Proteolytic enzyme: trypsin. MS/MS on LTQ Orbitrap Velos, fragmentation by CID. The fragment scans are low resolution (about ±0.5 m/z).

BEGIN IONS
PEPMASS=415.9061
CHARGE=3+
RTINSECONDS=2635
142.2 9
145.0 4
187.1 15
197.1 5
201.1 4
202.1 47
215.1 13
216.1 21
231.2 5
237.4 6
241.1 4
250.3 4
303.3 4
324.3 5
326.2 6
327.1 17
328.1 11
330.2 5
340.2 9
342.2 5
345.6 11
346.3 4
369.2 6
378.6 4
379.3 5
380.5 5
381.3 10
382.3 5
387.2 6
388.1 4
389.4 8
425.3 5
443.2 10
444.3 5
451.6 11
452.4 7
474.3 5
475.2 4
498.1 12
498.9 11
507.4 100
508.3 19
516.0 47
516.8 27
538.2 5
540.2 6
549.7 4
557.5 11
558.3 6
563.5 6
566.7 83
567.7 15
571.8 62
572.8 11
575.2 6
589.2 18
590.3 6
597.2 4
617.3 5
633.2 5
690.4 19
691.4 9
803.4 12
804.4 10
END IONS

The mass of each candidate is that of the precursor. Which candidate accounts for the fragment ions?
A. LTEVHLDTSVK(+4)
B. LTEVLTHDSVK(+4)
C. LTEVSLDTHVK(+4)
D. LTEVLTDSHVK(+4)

D, LTEVLTDSHVK(+4). Matching the b and y ions to the spectrum gives 8 for A, 12 for B, 9 for C and 14 for D.

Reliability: secure
Marked peaks: 507.4 -> y(9)-H2O^2+, 566.7 -> y(10)^2+, 516.0 -> y(9)^2+, 690.4 -> y(6), 589.2 -> y(5), 187.1 -> a(2), 215.1 -> b(2), 803.4 -> y(7), 345.6 -> y(6)^2+, 443.2 -> b(4), 691.4 -> y(6) isotope, 326.2 -> b(3)-H2O, 387.2 -> y(3), 590.3 -> y(5) isotope, 474.3 -> y(4), 425.3 -> b(4)-H2O, 250.3 -> y(2)